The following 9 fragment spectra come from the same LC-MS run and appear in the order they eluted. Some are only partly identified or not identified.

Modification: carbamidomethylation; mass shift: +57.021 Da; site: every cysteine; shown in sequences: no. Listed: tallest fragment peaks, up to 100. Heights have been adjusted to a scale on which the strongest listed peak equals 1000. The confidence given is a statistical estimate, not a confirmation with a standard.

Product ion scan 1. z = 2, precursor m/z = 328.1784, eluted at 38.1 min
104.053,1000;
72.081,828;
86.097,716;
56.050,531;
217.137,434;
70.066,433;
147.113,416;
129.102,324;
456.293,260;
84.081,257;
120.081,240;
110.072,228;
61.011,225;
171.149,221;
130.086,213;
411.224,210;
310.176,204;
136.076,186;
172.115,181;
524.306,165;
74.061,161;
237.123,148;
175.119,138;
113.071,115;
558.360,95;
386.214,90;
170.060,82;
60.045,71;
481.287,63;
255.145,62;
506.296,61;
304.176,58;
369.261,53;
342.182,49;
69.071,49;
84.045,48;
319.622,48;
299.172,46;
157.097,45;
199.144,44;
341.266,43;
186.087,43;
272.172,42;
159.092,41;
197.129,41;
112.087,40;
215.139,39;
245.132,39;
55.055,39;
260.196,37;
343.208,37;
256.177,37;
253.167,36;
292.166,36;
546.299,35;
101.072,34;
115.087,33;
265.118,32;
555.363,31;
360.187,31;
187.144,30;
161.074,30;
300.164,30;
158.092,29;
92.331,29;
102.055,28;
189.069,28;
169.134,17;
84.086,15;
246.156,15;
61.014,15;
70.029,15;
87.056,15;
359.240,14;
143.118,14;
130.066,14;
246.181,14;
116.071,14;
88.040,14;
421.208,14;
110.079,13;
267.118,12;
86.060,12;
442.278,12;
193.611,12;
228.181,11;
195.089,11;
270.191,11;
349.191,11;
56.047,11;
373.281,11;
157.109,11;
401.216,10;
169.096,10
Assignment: unknown

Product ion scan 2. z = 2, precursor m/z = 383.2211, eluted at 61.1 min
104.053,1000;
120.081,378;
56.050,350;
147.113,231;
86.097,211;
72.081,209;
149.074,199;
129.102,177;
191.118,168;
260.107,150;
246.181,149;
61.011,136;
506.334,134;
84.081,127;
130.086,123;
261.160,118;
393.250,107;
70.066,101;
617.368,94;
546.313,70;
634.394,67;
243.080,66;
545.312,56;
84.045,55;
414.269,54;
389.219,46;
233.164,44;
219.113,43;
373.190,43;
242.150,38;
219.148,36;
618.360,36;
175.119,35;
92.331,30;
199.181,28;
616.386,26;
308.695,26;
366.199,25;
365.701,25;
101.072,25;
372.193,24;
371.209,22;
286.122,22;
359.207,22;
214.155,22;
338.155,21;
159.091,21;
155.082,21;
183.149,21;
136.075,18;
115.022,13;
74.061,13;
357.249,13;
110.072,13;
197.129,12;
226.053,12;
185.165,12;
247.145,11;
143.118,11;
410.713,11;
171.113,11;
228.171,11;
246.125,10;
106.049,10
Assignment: none found

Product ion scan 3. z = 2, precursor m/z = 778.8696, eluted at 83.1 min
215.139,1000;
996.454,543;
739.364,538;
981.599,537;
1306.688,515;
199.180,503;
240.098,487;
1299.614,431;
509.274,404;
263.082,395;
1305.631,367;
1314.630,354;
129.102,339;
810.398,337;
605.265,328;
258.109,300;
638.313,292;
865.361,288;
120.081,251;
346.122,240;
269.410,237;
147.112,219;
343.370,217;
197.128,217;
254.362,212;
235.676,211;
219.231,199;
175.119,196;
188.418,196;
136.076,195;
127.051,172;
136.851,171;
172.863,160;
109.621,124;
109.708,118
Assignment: ELGNFDAATESFQK
Certainty: 0.90
Modified residues: none
Molecular formula: C68H101N17O25
Share of listed intensity explained: 37%
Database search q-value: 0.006
Protein: Tetratricopeptide repeat domain 13 (Ttc13, A0A1L1SSC7)
Labelled peaks: 120.081 F immonium, 129.102 y1-H2O, 147.112 y1, 215.139 a2, 258.109 DAA internal, 509.274 y4, 638.313 y5, 739.364 y6, 810.398 y7, 996.454 y9

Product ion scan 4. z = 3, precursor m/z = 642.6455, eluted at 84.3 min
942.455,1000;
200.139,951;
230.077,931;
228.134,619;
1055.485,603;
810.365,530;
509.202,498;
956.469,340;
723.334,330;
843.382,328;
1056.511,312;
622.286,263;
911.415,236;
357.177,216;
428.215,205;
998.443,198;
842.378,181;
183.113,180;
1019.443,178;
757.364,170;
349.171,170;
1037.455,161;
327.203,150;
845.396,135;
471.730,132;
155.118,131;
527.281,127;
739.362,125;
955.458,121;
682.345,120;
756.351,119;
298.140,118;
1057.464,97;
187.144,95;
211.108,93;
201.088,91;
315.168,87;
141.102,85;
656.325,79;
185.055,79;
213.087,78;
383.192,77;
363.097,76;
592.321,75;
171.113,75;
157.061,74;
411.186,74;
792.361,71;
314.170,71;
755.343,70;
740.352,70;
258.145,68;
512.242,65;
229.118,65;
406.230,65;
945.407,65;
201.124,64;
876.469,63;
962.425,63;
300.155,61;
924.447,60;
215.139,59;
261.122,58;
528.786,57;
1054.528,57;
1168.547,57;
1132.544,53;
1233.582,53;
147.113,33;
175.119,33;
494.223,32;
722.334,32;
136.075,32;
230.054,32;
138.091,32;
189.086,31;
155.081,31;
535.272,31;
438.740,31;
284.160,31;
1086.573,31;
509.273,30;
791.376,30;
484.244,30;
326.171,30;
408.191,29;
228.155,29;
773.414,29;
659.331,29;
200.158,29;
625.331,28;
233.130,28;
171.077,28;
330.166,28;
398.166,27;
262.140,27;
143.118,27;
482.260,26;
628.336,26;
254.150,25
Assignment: no reliable match

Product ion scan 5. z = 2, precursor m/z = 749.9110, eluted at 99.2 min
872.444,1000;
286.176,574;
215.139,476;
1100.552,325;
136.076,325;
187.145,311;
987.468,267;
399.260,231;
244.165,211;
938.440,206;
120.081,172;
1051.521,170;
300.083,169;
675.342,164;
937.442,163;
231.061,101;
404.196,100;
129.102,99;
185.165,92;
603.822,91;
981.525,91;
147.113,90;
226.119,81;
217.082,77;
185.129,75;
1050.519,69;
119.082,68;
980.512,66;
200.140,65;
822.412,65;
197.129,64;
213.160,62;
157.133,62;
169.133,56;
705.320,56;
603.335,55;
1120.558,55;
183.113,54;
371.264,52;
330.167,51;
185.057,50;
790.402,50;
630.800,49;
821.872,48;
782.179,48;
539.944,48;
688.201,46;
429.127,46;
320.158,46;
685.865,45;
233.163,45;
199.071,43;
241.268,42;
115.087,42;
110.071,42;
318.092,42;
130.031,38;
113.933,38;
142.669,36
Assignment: none found

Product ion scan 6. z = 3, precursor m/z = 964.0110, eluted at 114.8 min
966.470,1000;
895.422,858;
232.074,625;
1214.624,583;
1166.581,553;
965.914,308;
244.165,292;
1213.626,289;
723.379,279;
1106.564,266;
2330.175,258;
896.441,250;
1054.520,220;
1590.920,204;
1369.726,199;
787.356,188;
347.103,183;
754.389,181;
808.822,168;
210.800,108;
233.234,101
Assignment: unassigned

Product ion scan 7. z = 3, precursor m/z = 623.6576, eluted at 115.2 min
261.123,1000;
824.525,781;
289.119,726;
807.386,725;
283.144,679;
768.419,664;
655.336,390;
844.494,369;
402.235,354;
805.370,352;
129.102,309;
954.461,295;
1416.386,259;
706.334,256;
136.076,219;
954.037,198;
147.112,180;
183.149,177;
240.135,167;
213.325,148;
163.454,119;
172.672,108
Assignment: DLKPSNIFFTMDDVVK
Certainty: 0.90
Modified residues: none
Molecular formula: C85H133N19O26S
Share of listed intensity explained: 33%
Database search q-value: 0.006
Protein: Eukaryotic translation initiation factor 2-alpha kinase 3 (Eif2ak3, Q9Z2B5)
Labelled peaks: 129.102 y1-H2O, 147.112 y1, 655.336 b6, 706.334 y6, 768.419 b7, 807.386 y7, 954.461 y8

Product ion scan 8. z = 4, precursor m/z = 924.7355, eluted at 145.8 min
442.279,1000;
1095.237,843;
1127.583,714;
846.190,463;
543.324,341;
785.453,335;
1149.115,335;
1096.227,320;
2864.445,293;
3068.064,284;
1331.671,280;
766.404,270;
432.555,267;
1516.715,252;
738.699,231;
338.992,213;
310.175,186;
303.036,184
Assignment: no confident match

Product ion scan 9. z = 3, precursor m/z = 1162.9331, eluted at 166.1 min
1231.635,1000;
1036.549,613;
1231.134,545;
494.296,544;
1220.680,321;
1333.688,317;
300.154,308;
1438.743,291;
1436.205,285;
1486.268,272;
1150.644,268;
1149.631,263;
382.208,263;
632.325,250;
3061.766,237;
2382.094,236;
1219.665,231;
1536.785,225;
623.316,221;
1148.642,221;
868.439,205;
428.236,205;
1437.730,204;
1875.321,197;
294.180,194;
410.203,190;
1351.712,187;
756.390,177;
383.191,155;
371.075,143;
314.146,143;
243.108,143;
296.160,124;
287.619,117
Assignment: no peptide assigned

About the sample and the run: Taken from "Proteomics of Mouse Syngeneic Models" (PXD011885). The sample was prepared from Mus musculus. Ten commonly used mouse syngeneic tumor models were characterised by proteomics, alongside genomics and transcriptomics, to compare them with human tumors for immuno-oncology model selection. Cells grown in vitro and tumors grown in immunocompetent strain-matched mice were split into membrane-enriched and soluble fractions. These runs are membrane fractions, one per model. Conditions of this sample: strain: 4T1; tumor type: breast cancer; extract: membrane-enriched fraction. enzyme=trypsin. Fragment spectra were generated by HCD and measured on Q Exactive.